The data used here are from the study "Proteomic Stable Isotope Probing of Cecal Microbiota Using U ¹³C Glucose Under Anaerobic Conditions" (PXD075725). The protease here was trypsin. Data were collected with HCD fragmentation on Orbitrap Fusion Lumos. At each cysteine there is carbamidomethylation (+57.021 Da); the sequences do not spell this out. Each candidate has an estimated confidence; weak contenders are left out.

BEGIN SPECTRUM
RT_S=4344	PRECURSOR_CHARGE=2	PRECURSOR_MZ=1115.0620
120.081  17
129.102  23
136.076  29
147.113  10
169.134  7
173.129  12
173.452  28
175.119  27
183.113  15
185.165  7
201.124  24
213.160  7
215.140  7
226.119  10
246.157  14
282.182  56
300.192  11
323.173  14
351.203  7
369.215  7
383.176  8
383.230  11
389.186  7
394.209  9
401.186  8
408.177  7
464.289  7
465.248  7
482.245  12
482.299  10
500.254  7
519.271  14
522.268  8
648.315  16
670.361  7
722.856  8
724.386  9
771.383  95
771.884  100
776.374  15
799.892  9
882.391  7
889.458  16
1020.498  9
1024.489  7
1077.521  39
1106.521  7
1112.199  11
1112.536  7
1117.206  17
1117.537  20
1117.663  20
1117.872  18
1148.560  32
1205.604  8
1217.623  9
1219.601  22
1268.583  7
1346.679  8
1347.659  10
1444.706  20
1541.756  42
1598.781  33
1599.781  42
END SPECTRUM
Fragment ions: 175.119 (y1 +R), 246.157 (y2 +A), 519.271 (y4 +CI), 648.315 (y5 +E), 776.374 (y6 +Q), 889.458 (y7 +L), 1020.498 (y8 +M), 1077.521 (y9 +G), 1148.560 (y10 +A), 1219.601 (y11 +A), 1347.659 (y12 +Q), 1444.706 (y13 +P), 722.856 (y13^2+), 1541.756 (y14 +P), 771.383 (y14^2+), 1598.781 (y15 +G), 799.892 (y15^2+), 201.124 (b2 +VT), 300.192 (b3 +V), 183.113 (b2-H2O), 282.182 (b3-H2O), 482.299 (b5-H2O), 670.361 (b7-H2O), 173.129 (a2), 185.165 (internal VL-CO), 213.160 (internal VL), 226.119 (internal PQ), 323.173 (internal PPQ), 383.176 (internal MGPP), 389.186 (internal LSMG), 394.209 (internal PPQA), 465.248 (internal PPQAA), 522.268 (internal PPQAAG), 771.884 (y14^2+ isotope), 1599.781 (y15 isotope)
Candidate: VTVLSMGPPQAAGMLQECIAR (high)
PTMs: only the fixed ones
Monoisotopic mass: 2228.1116 Da
Precursor error: -0.9 ppm
Share of listed intensity explained: 69%
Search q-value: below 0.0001
Neutral mass: 2228.109 Da
Residues the ladder does not order: V1-T2, L4-M6, C18-I19